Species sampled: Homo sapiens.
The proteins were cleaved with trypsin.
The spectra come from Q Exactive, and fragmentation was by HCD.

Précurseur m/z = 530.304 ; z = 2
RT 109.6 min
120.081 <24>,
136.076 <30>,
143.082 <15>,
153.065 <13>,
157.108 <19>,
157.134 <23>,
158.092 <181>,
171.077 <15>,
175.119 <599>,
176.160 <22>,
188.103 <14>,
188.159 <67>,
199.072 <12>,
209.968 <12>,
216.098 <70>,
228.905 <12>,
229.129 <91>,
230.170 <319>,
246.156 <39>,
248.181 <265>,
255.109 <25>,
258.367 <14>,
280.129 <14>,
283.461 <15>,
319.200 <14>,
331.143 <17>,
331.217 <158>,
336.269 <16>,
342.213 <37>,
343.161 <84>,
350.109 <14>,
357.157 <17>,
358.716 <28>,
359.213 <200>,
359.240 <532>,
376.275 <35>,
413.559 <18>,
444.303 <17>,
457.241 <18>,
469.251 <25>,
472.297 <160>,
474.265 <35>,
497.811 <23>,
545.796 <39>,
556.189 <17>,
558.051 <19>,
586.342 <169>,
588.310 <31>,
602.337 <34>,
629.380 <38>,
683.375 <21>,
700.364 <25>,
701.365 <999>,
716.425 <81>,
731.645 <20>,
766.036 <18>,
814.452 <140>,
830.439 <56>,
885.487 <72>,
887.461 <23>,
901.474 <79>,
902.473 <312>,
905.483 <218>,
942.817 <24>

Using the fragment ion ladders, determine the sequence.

The 2+ precursor at m/z 530.304 corresponds to a neutral mass of 1058.593 Da.

The y ions, taken from the C-terminus, build up from water plus a proton (19.018):
y1 175.119: +156.101 = R
y2 246.156: +71.037 = A
y3 359.240: +113.084 = L/I
y4 474.265: +115.025 = D
y5 588.310: +114.045 = N
From the last y ion to the whole peptide (MH+): 471.29 = possibly E + L/I, after taking off the terminal +229.16 (order not shown)

Take a proton (1.007) as the start and read the b series from the N-terminus:
b1 359.213: +358.206 = E with the terminal +229.16
b2 472.297: +113.084 = L/I
b3 586.342: +114.045 = N
b4 701.365: +115.023 = D
b5 814.452: +113.087 = L/I
b6 885.487: +71.035 = A
End of the b ladder to MH+ - H2O: 156.10 = R

The peptide assignment is [TMT6plex]-ELNDLAR, for which the calculated mass is 1058.592 Da. The steps do not tell L from I, so the letters chosen there are not shown by the ladders.

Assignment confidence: 99%
Explained peaks: {"y1": 175.12, "y2": 246.16, "y3": 359.24, "y4": 474.27, "y5": 588.31, "b1": 359.21, "b2": 472.30, "b3": 586.34, "b4": 701.37, "b5": 814.45, "b6": 885.49, "y1-H2O": 157.11, "y1-NH3": 158.09, "y2-NH3": 229.13, "y3-NH3": 342.21, "y4-NH3": 457.24, "a1": 331.22, "a2": 444.30, "int. LND": 343.16, "tag ion": 230.17}